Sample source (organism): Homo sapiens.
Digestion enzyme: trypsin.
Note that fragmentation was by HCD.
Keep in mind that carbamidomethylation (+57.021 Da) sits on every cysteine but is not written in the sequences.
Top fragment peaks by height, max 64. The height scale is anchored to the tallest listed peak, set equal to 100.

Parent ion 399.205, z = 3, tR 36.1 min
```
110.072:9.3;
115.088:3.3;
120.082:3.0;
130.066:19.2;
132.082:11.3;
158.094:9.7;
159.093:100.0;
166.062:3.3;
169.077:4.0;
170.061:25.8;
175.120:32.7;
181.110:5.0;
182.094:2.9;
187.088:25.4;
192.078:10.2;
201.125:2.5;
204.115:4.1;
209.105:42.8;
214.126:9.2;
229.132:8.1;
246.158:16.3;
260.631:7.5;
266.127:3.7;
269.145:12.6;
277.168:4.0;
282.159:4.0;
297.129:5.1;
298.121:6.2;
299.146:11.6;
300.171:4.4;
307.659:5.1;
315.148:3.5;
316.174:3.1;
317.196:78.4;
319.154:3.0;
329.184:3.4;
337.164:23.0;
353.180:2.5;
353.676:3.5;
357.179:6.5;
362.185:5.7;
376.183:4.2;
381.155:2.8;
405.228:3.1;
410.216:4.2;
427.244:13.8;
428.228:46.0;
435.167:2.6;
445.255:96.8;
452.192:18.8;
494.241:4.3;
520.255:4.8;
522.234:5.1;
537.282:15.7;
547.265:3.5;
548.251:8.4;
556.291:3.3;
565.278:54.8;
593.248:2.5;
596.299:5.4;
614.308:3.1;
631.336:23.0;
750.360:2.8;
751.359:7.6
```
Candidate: AHQN[Deamidated]LWQAAR (prob. 98%)
Backbone bonds with an ion: 8 of 9; From protein: Interleukin-17 receptor C (IL17RC, Q8NAC3); Protein positions: 367-376; Organism: Homo sapiens; Observed mass: 1194.593 Da; Order taken from the database: A1-H2
Marked peaks: 175.120 (y1+); 246.158 (y2+); 317.196 (y3+); 445.255 (y4+); 631.336 (y5+); 316.174 (y5++); 209.105 (b2+); 337.164 (b3+); 452.192 (b4+); 565.278 (b5+); 751.359 (b6+); 376.183 (b6++); 158.094 (y1-NH3+); 229.132 (y2-NH3+); 300.171 (y3-NH3+); 427.244 (y4-H2O+); 428.228 (y4-NH3+); 614.308 (y5-NH3+); 307.659 (y5-NH3++); 319.154 (b3-H2O+); 435.167 (b4-NH3+); 547.265 (b5-H2O+); 548.251 (b5-NH3+); 181.110 (a2+); 537.282 (a5+); 266.127 (internal HQ); 315.148 (internal WQ); 357.179 (internal QN[Deamidated]L); 381.155 (internal HQN[Deamidated]); 494.241 (internal HQN[Deamidated]L); 110.072 (immonium H); 159.093 (immonium W)